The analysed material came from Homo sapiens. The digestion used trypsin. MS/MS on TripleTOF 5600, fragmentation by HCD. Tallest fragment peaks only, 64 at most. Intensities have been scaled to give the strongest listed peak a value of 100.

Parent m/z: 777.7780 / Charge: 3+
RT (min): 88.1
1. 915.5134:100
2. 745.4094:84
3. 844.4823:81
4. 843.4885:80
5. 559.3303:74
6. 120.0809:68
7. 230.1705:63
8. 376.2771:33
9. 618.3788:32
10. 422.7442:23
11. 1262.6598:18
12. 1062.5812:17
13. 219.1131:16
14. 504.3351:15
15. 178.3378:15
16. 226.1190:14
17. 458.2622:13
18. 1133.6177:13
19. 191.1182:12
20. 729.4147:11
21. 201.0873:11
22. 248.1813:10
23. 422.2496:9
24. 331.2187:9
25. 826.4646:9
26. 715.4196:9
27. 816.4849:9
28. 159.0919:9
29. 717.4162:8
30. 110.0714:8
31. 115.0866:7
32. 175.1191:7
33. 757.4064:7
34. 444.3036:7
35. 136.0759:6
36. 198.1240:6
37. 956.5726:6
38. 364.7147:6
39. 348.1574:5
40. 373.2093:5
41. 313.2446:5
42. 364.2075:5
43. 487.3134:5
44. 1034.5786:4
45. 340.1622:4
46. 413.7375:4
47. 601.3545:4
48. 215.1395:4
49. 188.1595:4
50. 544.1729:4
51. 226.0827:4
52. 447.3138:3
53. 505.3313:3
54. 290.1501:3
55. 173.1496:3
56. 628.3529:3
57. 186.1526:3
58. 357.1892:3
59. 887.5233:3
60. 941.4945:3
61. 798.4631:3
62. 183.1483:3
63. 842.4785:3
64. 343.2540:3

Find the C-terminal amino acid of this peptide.
The residue is lysine (K).

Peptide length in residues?
16 residues.

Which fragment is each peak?
376.2771 [y1 +K[+229.1629]] | 504.3351 [y2 +Q] | 618.3788 [y3 +N] | 843.4885 [y5 +PQ] | 422.2496 [y5++] | 956.5726 [y6 +I] | 331.2187 [b1 +[+229.1629]-T] | 444.3036 [b2 +I] | 559.3303 [b3 +D] | 745.4094 [b4 +W] | 844.4823 [b5 +V] | 915.5134 [b6 +A] | 1062.5812 [b7 +F] | 1133.6177 [b8 +A] | 1262.6598 [b9 +E] | 487.3134 [y2-NH3] | 601.3545 [y3-NH3] | 729.4147 [y4-NH3] | 413.7375 [y5-NH3++] | 826.4646 [b5-H2O] | 717.4162 [a4] | 816.4849 [a5] | 887.5233 [a6] | 191.1182 [internal AF-CO] | 198.1240 [internal PQ-CO] | 201.0873 [internal AE] | 219.1131 [internal AF] | 226.1190 [internal PQ] | 290.1501 [internal AFA] | 340.1622 [internal PQN] | 348.1574 [internal FAE] | 120.0809 [imm. F] | 159.0919 [imm. W] | 230.1705 [cleaved tag]

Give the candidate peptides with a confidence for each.
[+229.1629]-TIDWVAFAEIIPQNQK[+229.1629] (very high, 99%)